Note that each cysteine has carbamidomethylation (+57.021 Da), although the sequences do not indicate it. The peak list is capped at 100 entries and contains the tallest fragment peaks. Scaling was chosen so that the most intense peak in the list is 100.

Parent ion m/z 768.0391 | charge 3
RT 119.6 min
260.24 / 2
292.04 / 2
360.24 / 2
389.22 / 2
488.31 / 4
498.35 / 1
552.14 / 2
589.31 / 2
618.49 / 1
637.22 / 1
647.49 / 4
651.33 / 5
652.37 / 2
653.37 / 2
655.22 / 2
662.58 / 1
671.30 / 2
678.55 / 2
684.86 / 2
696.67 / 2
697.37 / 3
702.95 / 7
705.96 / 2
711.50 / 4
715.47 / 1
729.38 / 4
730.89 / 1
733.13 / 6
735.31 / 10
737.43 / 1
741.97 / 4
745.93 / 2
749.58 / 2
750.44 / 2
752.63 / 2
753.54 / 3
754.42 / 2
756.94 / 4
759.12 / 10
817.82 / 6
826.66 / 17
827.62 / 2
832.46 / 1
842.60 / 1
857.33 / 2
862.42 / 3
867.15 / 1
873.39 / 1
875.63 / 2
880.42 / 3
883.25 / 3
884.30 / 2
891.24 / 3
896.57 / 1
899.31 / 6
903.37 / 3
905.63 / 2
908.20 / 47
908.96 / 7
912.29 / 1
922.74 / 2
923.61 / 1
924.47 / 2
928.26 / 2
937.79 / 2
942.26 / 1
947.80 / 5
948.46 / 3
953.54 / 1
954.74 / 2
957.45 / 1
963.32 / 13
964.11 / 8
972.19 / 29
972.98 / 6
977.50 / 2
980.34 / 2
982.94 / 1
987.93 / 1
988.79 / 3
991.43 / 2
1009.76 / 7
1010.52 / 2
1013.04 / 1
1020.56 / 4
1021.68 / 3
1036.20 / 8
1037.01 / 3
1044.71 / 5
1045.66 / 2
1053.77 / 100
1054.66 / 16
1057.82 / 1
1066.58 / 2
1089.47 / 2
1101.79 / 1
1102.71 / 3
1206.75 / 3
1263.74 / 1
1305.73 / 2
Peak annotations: 903.37 [y7], 647.49 [y10++], 711.50 [y11++], 908.20 [y14++], 972.19 [y15++], 1053.77 [y16++], 360.24 [b3], 488.31 [b4], 826.66 [y13++ or b13++], 963.32 [y15-H2O++ or y15-NH3++]
Potential peptides: {"(+26.02)-VAYQYETQYNLHDVYEKL": "leaning, 80%", "other": "doubtful, 20%"}

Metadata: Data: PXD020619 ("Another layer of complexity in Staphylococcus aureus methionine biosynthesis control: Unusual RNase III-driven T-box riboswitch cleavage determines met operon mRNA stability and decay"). The sample is from Staphylococcus aureus subsp. aureus str. Newman. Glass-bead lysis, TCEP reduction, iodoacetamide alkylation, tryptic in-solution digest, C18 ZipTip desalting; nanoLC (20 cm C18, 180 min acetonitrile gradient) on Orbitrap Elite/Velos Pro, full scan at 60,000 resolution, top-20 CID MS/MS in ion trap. Proteins were subjected to digestion with trypsin. The fragments were produced by CID. Fragment tolerance: 0.5 m/z.